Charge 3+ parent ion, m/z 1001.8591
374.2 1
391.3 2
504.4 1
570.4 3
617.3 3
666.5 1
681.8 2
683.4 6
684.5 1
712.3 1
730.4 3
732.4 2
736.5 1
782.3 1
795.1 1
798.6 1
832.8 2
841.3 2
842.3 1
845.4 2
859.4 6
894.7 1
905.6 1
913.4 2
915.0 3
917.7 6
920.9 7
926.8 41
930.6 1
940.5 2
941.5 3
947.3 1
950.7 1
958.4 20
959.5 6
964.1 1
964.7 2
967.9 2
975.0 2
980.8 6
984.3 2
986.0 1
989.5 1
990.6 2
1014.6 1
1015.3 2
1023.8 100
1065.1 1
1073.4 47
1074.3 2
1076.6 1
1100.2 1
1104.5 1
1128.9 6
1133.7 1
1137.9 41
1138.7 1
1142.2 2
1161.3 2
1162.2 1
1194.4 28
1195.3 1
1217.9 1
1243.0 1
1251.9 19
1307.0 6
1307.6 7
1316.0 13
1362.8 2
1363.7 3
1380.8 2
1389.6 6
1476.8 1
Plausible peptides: {"LIM(+15.99)QDLEVPDGLTSLGYTKDDIPNLVK": "99%"}
PTMs: oxidation on M3; Error: +1.1 ppm; Matched intensity: 76%; Measured neutral mass: 3002.555 Da
Explained peaks: y5 = 570.4, y6 = 683.4, y17 2+ = 917.7, y19 2+ = 1023.8, y20 2+ = 1073.4, y21 2+ = 1137.9, y22 2+ = 1194.4, y23 2+ = 1251.9, y24 2+ = 1316.0, y25 3+ = 926.8, b5 = 617.3, b6 = 730.4, b7 = 859.4, b8 = 958.4, b21 2+ = 1161.3, b8-H2O = 940.5, b8-NH3 = 941.5, y6 iso1 = 684.5, b8 iso1 = 959.5

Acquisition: Organism(s): Magallana gigas. Conditions of this sample: material: gill mitochondria. The protease used was trypsin. Fragmentation was carried out by CID. Fragment m/z values are accurate only to about 0.5.